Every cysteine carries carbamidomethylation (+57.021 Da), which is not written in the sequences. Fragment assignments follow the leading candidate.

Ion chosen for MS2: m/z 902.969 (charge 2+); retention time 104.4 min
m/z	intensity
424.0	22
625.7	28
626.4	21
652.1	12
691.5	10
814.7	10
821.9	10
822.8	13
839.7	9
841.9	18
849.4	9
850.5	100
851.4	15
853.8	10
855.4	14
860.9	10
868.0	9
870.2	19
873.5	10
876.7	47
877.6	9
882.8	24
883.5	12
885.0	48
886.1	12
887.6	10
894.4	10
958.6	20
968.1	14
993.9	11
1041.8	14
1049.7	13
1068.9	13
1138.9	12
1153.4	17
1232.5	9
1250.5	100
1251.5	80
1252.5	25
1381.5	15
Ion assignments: b3 at 424.0, y11++ at 625.7, b5 at 652.1, y12++ at 691.5, y10 at 1153.4, y11-H2O at 1232.5, y11 at 1250.5, y11 iso1 at 1251.5, y12 at 1381.5
Call: LFYMPTFGQAEFLLK
Confidence in the match: about even
Measured neutral mass: 1803.923 Da

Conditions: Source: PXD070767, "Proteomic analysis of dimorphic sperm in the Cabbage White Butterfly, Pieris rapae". Biological source: Pieris rapae rapae. Sample details: health: wild-caught adult male. Peptides were produced with trypsin as the protease. For these measurements the instrument was Orbitrap Fusion Lumos and fragmentation was done by CID. The fragment scans are low resolution (about ±0.5 m/z).